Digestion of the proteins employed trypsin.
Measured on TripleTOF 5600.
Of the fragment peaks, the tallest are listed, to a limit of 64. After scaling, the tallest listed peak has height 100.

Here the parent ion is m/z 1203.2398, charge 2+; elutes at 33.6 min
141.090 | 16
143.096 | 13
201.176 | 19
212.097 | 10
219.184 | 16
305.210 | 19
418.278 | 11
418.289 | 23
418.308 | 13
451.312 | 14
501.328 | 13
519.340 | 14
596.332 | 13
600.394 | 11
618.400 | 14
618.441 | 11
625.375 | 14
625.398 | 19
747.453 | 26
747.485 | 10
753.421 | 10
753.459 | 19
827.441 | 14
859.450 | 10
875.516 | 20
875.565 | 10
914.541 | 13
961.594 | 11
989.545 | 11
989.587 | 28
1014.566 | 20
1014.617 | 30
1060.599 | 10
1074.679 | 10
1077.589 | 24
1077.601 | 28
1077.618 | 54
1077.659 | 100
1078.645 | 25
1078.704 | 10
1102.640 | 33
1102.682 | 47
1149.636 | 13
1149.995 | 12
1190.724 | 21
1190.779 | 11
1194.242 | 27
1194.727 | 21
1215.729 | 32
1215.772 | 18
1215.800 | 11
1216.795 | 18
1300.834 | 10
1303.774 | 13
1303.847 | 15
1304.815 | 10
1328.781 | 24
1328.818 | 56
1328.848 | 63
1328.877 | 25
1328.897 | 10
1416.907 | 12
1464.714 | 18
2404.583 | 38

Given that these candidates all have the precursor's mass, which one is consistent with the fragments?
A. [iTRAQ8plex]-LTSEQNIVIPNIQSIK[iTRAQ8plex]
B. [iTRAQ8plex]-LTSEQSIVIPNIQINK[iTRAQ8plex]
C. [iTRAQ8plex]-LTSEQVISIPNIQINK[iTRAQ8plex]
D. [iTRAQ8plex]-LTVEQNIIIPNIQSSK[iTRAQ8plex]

Result: D, [iTRAQ8plex]-LTVEQNIIIPNIQSSK[iTRAQ8plex]. Count of matched b and y ions: 3 for A, 3 for B, 3 for C and 13 for D.

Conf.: almost certain, 99%
Annotation: 305.210 [intact tag], 418.289 [b1], 451.312 [y1], 501.328 [b2-H2O], 519.340 [b2], 600.394 [b3-H2O], 625.375 [y3], 747.453 [b4], 875.516 [b5], 989.545 [b6], 1060.599 [y7-NH3], 1077.618 [y7], 1102.640 [b7], 1190.724 [y8], 1215.729 [b8], 1303.774 [y9], 1328.818 [b9]